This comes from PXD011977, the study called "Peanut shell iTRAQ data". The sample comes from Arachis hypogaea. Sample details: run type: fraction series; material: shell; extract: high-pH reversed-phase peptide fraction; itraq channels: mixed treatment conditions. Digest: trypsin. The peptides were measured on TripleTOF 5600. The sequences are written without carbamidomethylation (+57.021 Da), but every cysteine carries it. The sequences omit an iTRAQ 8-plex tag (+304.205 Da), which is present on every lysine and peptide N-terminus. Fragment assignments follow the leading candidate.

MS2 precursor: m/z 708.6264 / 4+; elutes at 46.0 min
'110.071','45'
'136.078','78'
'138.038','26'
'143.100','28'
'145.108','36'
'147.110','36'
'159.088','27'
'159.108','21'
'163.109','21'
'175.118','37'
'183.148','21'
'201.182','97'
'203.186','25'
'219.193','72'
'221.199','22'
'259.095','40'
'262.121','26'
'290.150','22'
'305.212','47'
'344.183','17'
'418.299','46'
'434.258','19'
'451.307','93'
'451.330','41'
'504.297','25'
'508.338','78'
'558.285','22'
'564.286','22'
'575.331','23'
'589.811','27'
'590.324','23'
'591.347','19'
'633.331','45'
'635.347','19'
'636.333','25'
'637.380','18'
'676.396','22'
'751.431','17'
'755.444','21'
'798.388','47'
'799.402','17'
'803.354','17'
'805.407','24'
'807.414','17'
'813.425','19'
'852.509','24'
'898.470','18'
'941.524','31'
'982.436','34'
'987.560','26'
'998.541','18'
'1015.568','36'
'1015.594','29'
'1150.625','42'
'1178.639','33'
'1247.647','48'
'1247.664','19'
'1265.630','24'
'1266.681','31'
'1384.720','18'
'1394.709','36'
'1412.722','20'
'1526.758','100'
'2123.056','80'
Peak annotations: y2 +GK (508.338), y3 +E (637.380), y4 +N (751.431), b3 +RFF (755.444), b4 +P (852.509), b5 +Y (1015.568), b6 +Y (1178.639), b6²⁺ (589.811), b7²⁺ +S (633.331), b8 +F (1412.722), b9 +N (1526.758), b10²⁺ +V (813.425), b12²⁺ +LG (898.470), b2-NH3 (591.347), b5-NH3 (998.541), b7-H2O (1247.647), b8-H2O (1394.709), a6 (1150.625), imm. Y (136.078), intact tag (305.212)
Matches:
- RFFPYYSFNVLGGLDNEGK (confidence 99%)
Modified residues: only the fixed ones | Elemental formula: C119[13C]14H195N31[15N]2O35 | Calculated mass: 2830.4904 Da | Precursor mass error: -4.9 ppm | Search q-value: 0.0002 | Protein: Proteasome subunit beta (Ahy_A02g006243, A0A445E9A2) | Location: 106-124 | Order not shown by the fragments: R1-F3, L11-G12, G13-D15, G18-K19